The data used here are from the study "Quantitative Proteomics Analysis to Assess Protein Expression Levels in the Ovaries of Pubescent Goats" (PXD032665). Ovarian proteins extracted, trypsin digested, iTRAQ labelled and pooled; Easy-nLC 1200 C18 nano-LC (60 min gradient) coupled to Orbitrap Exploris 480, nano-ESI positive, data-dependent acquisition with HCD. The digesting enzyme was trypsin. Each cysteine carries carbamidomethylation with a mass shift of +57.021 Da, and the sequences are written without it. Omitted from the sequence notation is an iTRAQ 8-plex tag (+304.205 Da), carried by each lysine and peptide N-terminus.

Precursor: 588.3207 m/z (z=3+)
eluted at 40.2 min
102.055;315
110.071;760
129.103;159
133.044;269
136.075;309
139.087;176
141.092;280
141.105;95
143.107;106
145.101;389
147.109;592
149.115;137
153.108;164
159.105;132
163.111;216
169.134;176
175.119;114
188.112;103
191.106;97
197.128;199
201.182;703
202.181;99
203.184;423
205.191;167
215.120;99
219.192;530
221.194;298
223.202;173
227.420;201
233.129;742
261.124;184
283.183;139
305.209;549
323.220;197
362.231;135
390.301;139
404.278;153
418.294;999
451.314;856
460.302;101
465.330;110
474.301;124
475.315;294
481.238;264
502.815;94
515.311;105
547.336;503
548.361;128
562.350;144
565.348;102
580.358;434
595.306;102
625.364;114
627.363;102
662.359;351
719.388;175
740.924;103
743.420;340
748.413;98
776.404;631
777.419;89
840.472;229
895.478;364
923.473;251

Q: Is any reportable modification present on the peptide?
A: Yes. What should be reported: deamidation on N3.

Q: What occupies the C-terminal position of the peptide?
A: K, lysine.

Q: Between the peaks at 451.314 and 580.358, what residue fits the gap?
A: The interval measures 129.044 and matches glutamate (E), residue mass 129.043.

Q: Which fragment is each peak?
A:
y1 451.314
y2 580.358
y3 743.420
y4 840.472
b1 418.294
b2 547.336
b3 662.359
b4 719.388
b5 776.404
b6 923.473
y2-H2O 562.350
a1 390.301
a5 748.413
a6 895.478
immonium E 102.055
immonium Y 136.075
whole tag 305.209

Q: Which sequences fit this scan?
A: LEN(+0.98)GGFPYEK (0.99)

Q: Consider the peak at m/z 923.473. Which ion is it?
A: Identity of m/z 923.473: b6 - the first 6 residues (LENGGF), charge 1+.